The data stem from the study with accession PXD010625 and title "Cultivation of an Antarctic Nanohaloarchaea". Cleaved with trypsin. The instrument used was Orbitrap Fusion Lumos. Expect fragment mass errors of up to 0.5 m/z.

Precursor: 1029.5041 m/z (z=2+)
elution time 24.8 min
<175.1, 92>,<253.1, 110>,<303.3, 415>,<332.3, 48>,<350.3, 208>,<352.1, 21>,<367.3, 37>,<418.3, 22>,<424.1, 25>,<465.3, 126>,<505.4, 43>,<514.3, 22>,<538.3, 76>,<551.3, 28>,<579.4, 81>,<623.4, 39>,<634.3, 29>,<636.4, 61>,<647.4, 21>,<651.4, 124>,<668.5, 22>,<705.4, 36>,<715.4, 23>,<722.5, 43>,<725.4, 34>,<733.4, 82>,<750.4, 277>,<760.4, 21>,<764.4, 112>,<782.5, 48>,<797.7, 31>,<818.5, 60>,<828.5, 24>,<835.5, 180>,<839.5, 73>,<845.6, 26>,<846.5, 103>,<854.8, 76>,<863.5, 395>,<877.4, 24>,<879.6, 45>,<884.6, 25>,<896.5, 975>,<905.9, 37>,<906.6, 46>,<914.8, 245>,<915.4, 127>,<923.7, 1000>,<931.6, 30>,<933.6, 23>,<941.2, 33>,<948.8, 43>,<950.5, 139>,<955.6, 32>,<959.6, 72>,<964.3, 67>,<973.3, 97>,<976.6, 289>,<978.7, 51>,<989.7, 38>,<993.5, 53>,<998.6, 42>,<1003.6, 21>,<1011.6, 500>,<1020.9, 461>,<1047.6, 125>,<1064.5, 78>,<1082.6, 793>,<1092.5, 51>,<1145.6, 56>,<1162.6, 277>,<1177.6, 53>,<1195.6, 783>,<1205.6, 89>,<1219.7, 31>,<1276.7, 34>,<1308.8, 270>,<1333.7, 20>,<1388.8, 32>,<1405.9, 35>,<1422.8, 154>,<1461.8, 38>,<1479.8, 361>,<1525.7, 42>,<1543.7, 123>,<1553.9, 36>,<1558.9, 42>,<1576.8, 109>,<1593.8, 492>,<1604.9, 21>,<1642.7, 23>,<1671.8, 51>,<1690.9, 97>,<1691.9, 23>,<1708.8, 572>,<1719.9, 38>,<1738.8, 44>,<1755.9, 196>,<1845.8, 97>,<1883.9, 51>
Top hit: LVHDNGNIIADGGGGYSDKR
Confidence: high
Alternative assignments: none
Theoretical neutral mass: 2056.9926 Da
Error: +0.5 ppm
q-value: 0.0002
Peak identities: 923.7 [y18++], 896.5 [y9], 1082.6 [y11], 1195.6 [y12], 1708.8 [y17], 1011.6 [y10], 1593.8 [y16], 1020.9 [precursor-H2O++], 303.3 [y2], 863.5 [b8], 1479.8 [y15], 976.6 [b9], 1162.6 [b11], 750.4 [b7], 1308.8 [y13], 350.3 [b3], 1755.9 [b18], 835.5 [a8], 1422.8 [y14], 465.3 [b4], 1047.6 [b10], 651.4 [y5-NH3], 764.4 [y7-H2O], 1576.8 [y16-NH3], 846.5 [b8-NH3], 1845.8 [y18], 973.3 [y19++], 1690.9 [y17-H2O], 175.1 [y1], 733.4 [b7-NH3], 579.4 [b5], 1064.5 [y11-H2O], 839.5 [y8], 959.6 [b9-NH3], 636.4 [b6], 1145.6 [b11-NH3], 1177.6 [y12-H2O], 993.5 [y10-H2O], 1883.9 [b19], 782.5 [y7], 332.3 [b3-H2O], 1738.8 [b18-NH3], 505.4 [y4], 722.5 [a7], 1461.8 [y15-H2O], 1553.9 [b16], 725.4 [y6], 1276.7 [b13], 1219.7 [b12], 551.3 [a5], 845.6 [b8-H2O], 1691.9 [y17-H2O iso1], 418.3 [y3], 668.5 [y5], 1333.7 [b14]